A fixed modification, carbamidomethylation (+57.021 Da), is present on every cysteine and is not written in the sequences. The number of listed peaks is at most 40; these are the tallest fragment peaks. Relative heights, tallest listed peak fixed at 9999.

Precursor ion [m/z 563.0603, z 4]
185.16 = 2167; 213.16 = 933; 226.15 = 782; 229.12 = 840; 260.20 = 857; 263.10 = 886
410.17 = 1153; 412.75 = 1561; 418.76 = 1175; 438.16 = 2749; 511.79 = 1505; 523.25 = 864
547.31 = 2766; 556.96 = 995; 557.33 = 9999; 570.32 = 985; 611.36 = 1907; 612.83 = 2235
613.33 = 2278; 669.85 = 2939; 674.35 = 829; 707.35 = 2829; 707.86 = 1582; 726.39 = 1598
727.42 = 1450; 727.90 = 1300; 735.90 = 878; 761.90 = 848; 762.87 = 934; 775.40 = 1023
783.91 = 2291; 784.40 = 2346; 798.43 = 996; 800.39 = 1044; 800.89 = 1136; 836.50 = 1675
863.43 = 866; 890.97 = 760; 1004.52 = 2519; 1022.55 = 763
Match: VLAGQTLDINMAGEPKPNRPK
Probability correct: 90%
Theoretical neutral mass: 2248.1998 Da; Neutral mass: 2248.212 Da; Order taken from the database: V1-L2, A3-Q5, G13-E14, P15-K16, P17-K21
Fragment ions:
y5: 611.36
y7: 836.50
y7++: 418.76
y9: 1022.55
y9++: 511.79
y10++: 547.31
y11++: 612.83
y12++: 669.85
y13++: 726.39
y14++: 783.91
y16++: 890.97
b2: 213.16
b6: 570.32
b8: 798.43
y2-H2O: 226.15
y14-NH3++: 775.40
a2: 185.16
y11++ iso1: 613.33

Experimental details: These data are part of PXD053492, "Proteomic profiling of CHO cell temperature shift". The sample comes from Cricetulus griseus. The sample: strain: CHO-K1 (monoclonal antibody producing); material: cells; medium: SFM-II; treatment: temperature shift to 31 °C. The protease used was trypsin. Precursors were fragmented using HCD; instrument: Orbitrap Eclipse.